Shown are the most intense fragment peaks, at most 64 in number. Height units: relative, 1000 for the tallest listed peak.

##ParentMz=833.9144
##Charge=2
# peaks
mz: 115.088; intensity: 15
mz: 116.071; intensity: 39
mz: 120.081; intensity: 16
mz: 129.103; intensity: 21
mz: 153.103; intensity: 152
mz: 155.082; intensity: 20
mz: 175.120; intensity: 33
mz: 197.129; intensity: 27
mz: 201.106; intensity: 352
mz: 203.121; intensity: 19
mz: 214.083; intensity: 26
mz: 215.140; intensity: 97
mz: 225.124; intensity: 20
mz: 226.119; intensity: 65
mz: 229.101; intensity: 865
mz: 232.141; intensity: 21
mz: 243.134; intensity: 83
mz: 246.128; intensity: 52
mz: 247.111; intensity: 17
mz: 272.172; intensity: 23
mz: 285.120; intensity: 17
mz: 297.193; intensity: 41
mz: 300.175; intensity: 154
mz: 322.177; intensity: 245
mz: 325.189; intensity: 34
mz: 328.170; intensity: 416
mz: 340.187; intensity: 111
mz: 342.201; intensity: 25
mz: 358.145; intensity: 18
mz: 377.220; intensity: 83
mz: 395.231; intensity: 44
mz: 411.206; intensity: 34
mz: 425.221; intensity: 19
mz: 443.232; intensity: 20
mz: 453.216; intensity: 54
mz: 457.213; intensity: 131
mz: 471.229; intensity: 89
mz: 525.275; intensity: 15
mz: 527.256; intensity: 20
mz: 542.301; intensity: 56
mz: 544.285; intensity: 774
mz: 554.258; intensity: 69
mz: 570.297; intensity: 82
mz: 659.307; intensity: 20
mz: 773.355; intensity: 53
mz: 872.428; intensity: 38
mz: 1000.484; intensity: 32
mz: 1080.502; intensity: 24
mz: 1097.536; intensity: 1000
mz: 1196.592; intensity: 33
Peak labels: 175.120 is y1 +R, 232.141 is y2 +G, 544.285 is y5 +PQS, 659.307 is y6 +D, 773.355 is y7 +N, 872.428 is y8 +V, 1000.484 is y10 +GA, 1097.536 is y11 +P, 243.134 is b2 +EL, 340.187 is b3 +P, 471.229 is b4 +M, 570.297 is b5 +V, 527.256 is y5-NH3, 1080.502 is y11-NH3, 225.124 is b2-H2O, 322.177 is b3-H2O, 453.216 is b4-H2O, 215.140 is a2, 443.232 is a4, 542.301 is a5, 155.082 is internal PG, 197.129 is internal VP, 201.106 is internal PM-CO, 226.119 is internal PQ, 229.101 is internal PM, 325.189 is internal VPGA, 328.170 is internal PMV, 425.221 is internal PMVP, 554.258 is internal PGAVND
Leading candidate: ELPMVPGAVNDPQSGR (prob. 99%)
Modified residues: none
Formula: C70H115N21O24S
Bonds covered: 11 of 15
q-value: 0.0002
Order not fixed by the main ion series: E1-L2, G7-A8, P12-S14

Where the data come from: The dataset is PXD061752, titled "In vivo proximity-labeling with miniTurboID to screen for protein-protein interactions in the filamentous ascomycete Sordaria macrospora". Sample from Sordaria macrospora. Recorded for this sample: material: mycelium, biotin affinity-enriched proteins; medium: Biomalt maize medium. Digest: trypsin. MS/MS acquired on Q Exactive HF. Multiply charged fragments may be listed at their singly charged m/z, since the data were charge-deconvoluted.